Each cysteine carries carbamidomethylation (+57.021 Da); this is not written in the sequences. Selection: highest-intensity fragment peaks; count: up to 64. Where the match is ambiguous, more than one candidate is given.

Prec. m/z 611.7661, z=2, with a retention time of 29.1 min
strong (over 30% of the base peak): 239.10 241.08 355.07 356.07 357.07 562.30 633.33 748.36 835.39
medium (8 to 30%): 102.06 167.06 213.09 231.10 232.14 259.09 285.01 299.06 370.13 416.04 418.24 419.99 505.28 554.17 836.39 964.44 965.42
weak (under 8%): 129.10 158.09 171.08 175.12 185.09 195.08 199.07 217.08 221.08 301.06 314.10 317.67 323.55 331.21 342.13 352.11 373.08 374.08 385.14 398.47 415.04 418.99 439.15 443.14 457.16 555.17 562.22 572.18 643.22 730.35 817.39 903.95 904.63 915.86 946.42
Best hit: EEESDAGSSVGR
Reliability: secure
Lower-ranked matches: -
PTMs: none
Formula: C46H75N15O24
Theoretical neutral mass: 1221.5109 Da
Bonds covered: 10 of 11
Protein match: Serine/threonine/tyrosine-interacting-like protein 2 (STYXL2, Q5VZP5)
Measured neutral mass: 1221.518 Da
Order not shown by the fragments: none
Explained peaks: {"175.12": "y1", "232.14": "y2", "331.21": "y3", "418.24": "y4", "505.28": "y5", "562.30": "y6", "633.33": "y7", "748.36": "y8", "835.39": "y9", "964.44": "y10", "259.09": "b2", "158.09": "y1-NH3", "730.35": "y8-H2O", "817.39": "y9-H2O", "946.42": "y10-H2O", "241.08": "b2-H2O", "370.13": "b3-H2O", "457.16": "b4-H2O", "572.18": "b5-H2O", "643.22": "b6-H2O", "102.06": "a1", "231.10": "a2", "199.07": "internal ES-H2O", "217.08": "internal ES"}

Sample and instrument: Source species: Homo sapiens. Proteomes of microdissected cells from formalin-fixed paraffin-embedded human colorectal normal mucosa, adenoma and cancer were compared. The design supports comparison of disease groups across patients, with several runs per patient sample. Experimental condition: material: colorectal tissue, microdissected cells (FFPE); clinical group: adenoma. Proteins were cut into peptides with trypsin. Which fragmentation method? HCD.